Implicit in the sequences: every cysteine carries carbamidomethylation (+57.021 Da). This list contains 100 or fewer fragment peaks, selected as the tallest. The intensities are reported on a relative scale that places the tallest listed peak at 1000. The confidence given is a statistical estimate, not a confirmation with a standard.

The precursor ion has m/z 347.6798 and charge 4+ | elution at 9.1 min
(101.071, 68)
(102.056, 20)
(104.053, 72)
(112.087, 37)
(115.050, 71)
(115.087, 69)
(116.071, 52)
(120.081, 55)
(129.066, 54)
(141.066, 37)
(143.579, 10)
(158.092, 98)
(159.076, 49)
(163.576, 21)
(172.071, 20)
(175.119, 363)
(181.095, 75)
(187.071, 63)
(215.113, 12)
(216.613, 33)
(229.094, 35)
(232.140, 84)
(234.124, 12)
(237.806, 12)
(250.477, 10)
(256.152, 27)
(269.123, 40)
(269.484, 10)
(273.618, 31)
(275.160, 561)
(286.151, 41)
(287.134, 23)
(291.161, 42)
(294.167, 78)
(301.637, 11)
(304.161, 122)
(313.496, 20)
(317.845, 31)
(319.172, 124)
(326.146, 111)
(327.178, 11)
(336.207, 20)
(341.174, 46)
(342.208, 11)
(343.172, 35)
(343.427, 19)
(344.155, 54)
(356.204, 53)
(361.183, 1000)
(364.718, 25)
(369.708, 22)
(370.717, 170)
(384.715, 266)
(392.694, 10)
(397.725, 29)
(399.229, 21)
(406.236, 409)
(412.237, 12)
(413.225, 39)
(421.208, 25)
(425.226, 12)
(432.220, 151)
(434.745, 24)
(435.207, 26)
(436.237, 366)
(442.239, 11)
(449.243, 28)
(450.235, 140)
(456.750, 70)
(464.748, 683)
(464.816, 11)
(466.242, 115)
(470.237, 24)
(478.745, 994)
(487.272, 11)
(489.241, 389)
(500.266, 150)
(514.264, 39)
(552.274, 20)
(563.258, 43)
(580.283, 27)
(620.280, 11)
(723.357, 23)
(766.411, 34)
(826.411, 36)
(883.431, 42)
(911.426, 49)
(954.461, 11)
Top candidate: GGR[Dimethyl]GGGR[Dimethyl]GGMGAGER, 85%
Modifications: dimethylation on R3 and dimethylation on R7
Molecular formula: C53H94N24O18S
Calculated monoisotopic mass: 1386.6899 Da
Share of listed intensity explained: 52%
Cleavages seen: 10 of 14
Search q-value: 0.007
Protein match: Isoform 3 of RNA-binding protein EWS (EWSR1, Q01844-3)
Protein positions: 315-329
Neutral mass: 1386.690 Da
Fragment matches: 361.183 (y3), 478.745 (b11(2+)), 489.241 (y5), 175.119 (y1), 384.715 (b9(2+)), 432.220 (y4), 450.235 (b10(2+)), 304.161 (y2), 158.092 (y1-17), 181.095 (y3(2+)), 104.053 (imm M), 115.050 (b2), 101.071 (internal-GA-28), 187.071 (internal-GE), 344.155 (y3-17), 129.066 (internal-GA), 356.204 (b4), 159.076 (internal-GE-28), 286.151 (y2-18), 514.264 (b12(2+)), 413.225 (b5), 112.087 (imm R-17), 343.172 (y3-18), 216.613 (y4(2+)), 287.134 (y2-17), 172.071 (internal-GGG), 102.056 (imm E), 425.226 (y13(3+)), 237.806 (b8(3+)), 301.637 (y6-18(2+)), 620.280 (y6), 143.579 (y2-18(2+))

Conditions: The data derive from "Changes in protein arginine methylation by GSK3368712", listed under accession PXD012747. The analysed material came from Homo sapiens. Proteolysis was carried out with trypsin. Tandem mass spectra were obtained by HCD.